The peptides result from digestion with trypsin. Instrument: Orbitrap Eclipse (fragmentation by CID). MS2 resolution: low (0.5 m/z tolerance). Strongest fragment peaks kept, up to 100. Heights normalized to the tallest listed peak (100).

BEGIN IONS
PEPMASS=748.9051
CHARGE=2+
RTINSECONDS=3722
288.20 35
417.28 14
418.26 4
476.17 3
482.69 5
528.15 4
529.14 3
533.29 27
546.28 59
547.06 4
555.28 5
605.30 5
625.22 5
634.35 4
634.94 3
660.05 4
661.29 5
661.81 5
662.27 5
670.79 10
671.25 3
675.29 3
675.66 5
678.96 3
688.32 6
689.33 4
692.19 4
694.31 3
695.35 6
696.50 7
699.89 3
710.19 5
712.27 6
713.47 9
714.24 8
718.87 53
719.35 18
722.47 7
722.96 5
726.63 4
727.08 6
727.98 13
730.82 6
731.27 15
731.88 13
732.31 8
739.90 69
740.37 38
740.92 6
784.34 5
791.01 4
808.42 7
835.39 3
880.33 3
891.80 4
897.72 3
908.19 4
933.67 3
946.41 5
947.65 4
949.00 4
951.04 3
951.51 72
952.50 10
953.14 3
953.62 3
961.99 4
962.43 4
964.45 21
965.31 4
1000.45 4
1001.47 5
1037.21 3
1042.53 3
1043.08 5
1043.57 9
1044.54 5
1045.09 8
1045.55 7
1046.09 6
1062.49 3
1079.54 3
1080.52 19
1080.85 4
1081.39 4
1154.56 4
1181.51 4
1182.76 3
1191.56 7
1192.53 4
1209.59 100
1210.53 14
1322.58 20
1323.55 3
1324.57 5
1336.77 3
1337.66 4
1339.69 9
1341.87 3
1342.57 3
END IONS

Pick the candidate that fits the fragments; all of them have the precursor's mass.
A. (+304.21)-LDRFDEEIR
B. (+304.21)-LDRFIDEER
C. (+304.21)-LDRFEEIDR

(A)
Matched ions (b and y): 17 for A, 10 for B and 11 for C.

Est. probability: 99%
Identified fragments: 288.20: y2 | 417.28: y3 | 533.29: b2 | 546.28: y4 | 661.29: y5 | 739.90: parent-H2O 2+ | 808.42: y6 | 951.51: b5 | 952.50: b5 M+1 | 964.45: y7 | 965.31: y7 M+1 | 1079.54: y8 | 1080.52: b6 | 1191.56: b7-H2O | 1209.59: b7 | 1210.53: b7 M+1 | 1322.58: b8 | 1323.55: b8 M+1